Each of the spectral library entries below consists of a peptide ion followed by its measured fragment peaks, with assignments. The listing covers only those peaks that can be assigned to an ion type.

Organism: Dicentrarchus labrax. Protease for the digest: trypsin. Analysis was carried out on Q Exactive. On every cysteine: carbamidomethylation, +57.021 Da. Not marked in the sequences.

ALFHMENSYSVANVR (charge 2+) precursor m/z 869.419
120.0808 : 37 "Imm-F"
136.0755 : 22 "Imm-Y"
175.1190 : 21 "y1"
257.1391 : 21 "internal FH-CO"
285.1343 : 31 "internal FH"
416.1756 : 20 "internal FHM"
469.2546 : 28 "b4"
600.2943 : 21 "b5"
808.4297 : 30 "y7"
895.4582 : 22 "y8"
1009.5008 : 45 "y9"
1138.5504 : 100 "y10"
1269.5870 : 80 "y11"
1406.6451 : 31 "y12"
Confidence: very high

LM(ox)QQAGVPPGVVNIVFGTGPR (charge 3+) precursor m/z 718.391
155.0811 : 30 "internal PG"
175.1187 : 25 "y1"
185.1646 : 22 "internal IV-CO"
213.1597 : 10 "internal IV"
214.1183 : 15 "internal VN"
252.1335 : 27 "internal PPG"
254.1493 : 22 "internal GVP"
261.1262 : 18 "b2"
276.1015 : 12 "internal M(ox)Q"
327.2019 : 14 "internal VNI"
329.1932 : 17 "y3"
351.2021 : 30 "internal GVPP"
450.2707 : 27 "internal PPGVV"
487.2616 : 36 "y5"
564.3154 : 41 "internal PPGVVN"
634.3302 : 62 "y6"
656.8706 : 13 "y13 2+"
680.3718 : 15 "b7-CH4SO"
705.3986 : 57 "y14 2+"
716.3752 : 18 "y7-NH3"
726.3593 : 14 "b7-H2O"
727.3465 : 18 "b7-NH3"
733.3983 : 100 "y7"
744.3686 : 45 "b7"
846.4829 : 24 "y8"
960.5231 : 68 "y9"
1059.5936 : 31 "y10"
1215.6765 : 12 "y12"
1312.7424 : 29 "y13"
Confidence: very high

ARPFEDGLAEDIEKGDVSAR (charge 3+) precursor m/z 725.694
159.0762 : 4 "internal SA"
175.1190 : 25 "y1"
201.0869 : 7 "internal AE"
211.1188 : 30 "b2-NH3"
227.0653 : 4 "internal ED-H2O"
228.1454 : 26 "b2"
240.1341 : 20 "internal EK-H2O"
245.0770 : 9 "internal ED"
258.1449 : 4 "internal EK"
277.1180 : 7 "internal FE"
316.1139 : 16 "internal AED"
333.1882 : 10 "y3"
366.7030 : 18 "y7 2+"
374.1694 : 5 "internal PFE"
422.2185 : 5 "y8-H2O 2+"
422.7205 : 5 "y8-H2O 2+ iso1"
431.2243 : 4 "y8 2+"
432.2562 : 48 "y4"
443.7239 : 7 "b8 2+"
479.2425 : 5 "b9 2+"
487.7670 : 7 "y9 2+"
489.1974 : 5 "internal PFED"
545.2795 : 8 "y10 2+"
547.2845 : 12 "y5"
601.3084 : 7 "b5"
604.3043 : 100 "y6"
645.3180 : 5 "y12 2+"
716.3345 : 30 "b6"
732.3997 : 59 "y7"
773.3569 : 39 "b7"
843.4321 : 9 "y8-H2O"
844.4195 : 6 "y8-NH3"
858.4449 : 12 "a8"
861.4416 : 60 "y8"
886.4413 : 43 "b8"
929.4813 : 7 "a9"
957.4767 : 25 "b9"
974.5231 : 10 "y9"
1058.5239 : 5 "a10"
1086.5192 : 16 "b10"
1089.5542 : 19 "y10"
1201.5481 : 81 "b11"
1218.5967 : 13 "y11"
1289.6261 : 10 "y12"
1314.6339 : 8 "b12"
1415.6833 : 8 "a13"
1443.6715 : 18 "b13"
Confidence: very high

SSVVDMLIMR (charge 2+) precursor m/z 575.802
86.0971 : 100 "Imm-L/I"
104.0533 : 5 "Imm-M"
147.0764 : 9 "a2"
157.0611 : 4 "b2-H2O"
159.1128 : 5 "internal SV-CO"
171.1493 : 9 "internal VV-CO"
175.0714 : 14 "b2"
175.1190 : 17 "y1"
187.1079 : 5 "internal SV"
199.1440 : 4 "internal VV"
199.1804 : 14 "internal LI-CO"
227.1753 : 7 "internal LI"
256.1290 : 34 "b3-H2O"
274.1393 : 15 "b3"
306.1598 : 4 "y2"
314.1705 : 4 "internal VVD"
360.1585 : 5 "internal DML"
419.2431 : 8 "y3"
532.3271 : 11 "y4"
663.3672 : 30 "y5"
778.3955 : 34 "y6"
877.4627 : 29 "y7"
976.5299 : 5 "y8"
Confidence: very high